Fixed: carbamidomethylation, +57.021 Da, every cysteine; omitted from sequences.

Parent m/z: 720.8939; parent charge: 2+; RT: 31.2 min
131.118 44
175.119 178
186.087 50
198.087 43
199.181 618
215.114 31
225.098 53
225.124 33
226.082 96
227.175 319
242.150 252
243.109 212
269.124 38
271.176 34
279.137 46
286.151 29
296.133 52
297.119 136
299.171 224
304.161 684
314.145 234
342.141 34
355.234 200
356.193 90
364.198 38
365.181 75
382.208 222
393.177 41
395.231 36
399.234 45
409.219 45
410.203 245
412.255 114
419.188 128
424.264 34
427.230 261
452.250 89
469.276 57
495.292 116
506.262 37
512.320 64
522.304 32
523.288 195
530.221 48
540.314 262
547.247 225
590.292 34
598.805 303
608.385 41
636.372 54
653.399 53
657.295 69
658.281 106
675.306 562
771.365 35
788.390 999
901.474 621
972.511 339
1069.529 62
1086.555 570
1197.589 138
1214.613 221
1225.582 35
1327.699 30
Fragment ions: y1 +R (175.119), y2 +E (304.161), y3 +D (419.188), y4 +Q (547.247), y5 +Q (675.306), y6 +I (788.390), y7 +I (901.474), y8 +A (972.511), y9 +N (1086.555), y10 +Q (1214.613), y11 +L (1327.699), b2 +IL (227.175), b3 +Q (355.234), b4 +N (469.276), b5 +A (540.314), b6 +I (653.399), y2-H2O (286.151), y4-NH3 (530.221), y5-H2O (657.295), y5-NH3 (658.281), y6-NH3 (771.365), y9-NH3 (1069.529), y10-NH3 (1197.589), y10-H2O++ (598.805), b4-NH3 (452.250), b5-H2O (522.304), b5-NH3 (523.288), b6-NH3 (636.372), a2 (199.181), a5 (512.320), int NA (186.087), int QN-CO (215.114), int LQ (242.150), int QN (243.109), int NAI (299.171), int QNA (314.145), int LQN (356.193), int NAII (412.255), int LQNA (427.230)
Top hit: ILQNAIIQQDER (confidence 0.99)
Formula: C61H105N19O21
Calculated mass: 1439.7732 Da
Bond coverage: 11 of 11

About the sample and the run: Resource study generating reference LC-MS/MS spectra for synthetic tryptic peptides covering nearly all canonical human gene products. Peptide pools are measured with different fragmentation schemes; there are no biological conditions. Conditions of this sample: run type: standard. Fragmentation: HCD. No biological sample was used; the peptides were synthesised.